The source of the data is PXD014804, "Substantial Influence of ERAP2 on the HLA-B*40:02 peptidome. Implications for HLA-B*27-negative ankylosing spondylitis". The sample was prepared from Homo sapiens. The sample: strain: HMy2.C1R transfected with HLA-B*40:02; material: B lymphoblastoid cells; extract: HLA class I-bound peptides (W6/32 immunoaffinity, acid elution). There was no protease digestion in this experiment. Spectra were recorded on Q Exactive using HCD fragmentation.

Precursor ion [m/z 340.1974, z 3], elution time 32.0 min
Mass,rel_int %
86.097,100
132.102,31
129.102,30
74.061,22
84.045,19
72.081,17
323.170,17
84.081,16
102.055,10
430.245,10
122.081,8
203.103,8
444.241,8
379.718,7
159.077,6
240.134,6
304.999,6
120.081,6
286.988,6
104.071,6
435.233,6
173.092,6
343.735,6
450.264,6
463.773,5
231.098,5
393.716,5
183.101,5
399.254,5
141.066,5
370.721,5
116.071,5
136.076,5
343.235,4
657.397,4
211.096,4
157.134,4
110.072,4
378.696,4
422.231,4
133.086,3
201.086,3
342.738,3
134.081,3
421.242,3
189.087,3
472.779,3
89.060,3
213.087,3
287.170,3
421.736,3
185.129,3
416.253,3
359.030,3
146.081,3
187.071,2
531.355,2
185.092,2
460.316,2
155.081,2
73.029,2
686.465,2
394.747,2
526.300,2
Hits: {"TEKESKALL": "fairly confident"}
Molecular formula: C44H79N11O16; Precursor mass error: -0.2 ppm; Matched intensity: 49%; Backbone bonds with an ion: 3 of 8; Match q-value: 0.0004; Protein: Centromere protein F (CENPF, P49454)
Fragment assignments:
- a1, 74.061
- immonium E-H2O, 84.045
- immonium K-NH3, 84.081
- immonium L/I, 86.097
- immonium E, 102.055
- y1, 132.102
- a2, 203.103
- b2-H2O, 213.087
- b2, 231.098
- internal SKA, 287.170
- b7-H2O^2+, 378.696
- y7^2+, 394.747
- b8-H2O^2+, 435.233
- b8^2+, 444.241
- y8-H2O^2+, 450.264
- y5, 531.355